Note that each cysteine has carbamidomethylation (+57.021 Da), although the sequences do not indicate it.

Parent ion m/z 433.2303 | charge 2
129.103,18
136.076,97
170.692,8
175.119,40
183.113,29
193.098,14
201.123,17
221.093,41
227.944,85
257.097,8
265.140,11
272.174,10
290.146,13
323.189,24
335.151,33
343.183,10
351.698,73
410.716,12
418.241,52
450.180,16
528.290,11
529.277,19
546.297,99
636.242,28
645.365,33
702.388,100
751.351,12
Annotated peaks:
y1 +R	175.119
y2 +D	290.146
y3 +K	418.241
y4 +Q	546.297
y5 +V	645.365
y5^2+	323.189
y6 +G	702.388
y6^2+	351.698
b2 +YG	221.093
y4-H2O	528.290
y4-NH3	529.277
y4-NH3^2+	265.140
y6-NH3^2+	343.183
a2	193.098
Y immonium	136.076
Candidates, best first: {"YGVQKDR": 0.99}
Explained intensity: 70%; Backbone bonds with an ion: 6 of 6; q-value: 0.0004; Residues whose order the peaks leave open: none

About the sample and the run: The study's record names Mus musculus and Heterocephalus glaber. Sample conditions: extract: in-gel tryptic digest. Proteins were proteolysed with trypsin. Measured on Orbitrap Exploris 480 (HCD).